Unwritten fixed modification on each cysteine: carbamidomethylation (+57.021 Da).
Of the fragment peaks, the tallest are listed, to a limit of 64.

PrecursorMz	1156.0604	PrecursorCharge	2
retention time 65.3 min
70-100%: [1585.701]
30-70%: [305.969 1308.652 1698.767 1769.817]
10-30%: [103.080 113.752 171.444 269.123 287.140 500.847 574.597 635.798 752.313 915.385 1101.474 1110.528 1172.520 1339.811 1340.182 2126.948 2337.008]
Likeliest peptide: GTQVGVALGDLQASVYSCMAQR
Est. probability: 0.90
Molecular formula: C96H159N29O33S2 | Share of listed intensity explained: 55% | Bond coverage: 8 of 21 | Protein: Sedoheptulokinase (SHPK, Q9UHJ6) | Position in protein: 250-271 | Protein's organism: Homo sapiens | Observed mass: 2310.106 Da | Stretches of unproven order: G1-Q3, V4-V6, G9-Q12, S14-V15, S17-R22
Peaks accounted for: b3-H2O at 269.123 | b3 at 287.140 | y6 at 752.313 | y7 at 915.385 | y9 at 1101.474 | y10 at 1172.520 | y14 at 1585.701 | y15 at 1698.767 | y16 at 1769.817

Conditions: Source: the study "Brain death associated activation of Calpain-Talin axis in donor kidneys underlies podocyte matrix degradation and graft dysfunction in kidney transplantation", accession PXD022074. Sample: Homo sapiens. Experimental condition: run type: fraction series; material: kidney cortex biopsy, pooled; fraction: gel slice 14. Cleaved with trypsin. Source instrument: Q Exactive HF.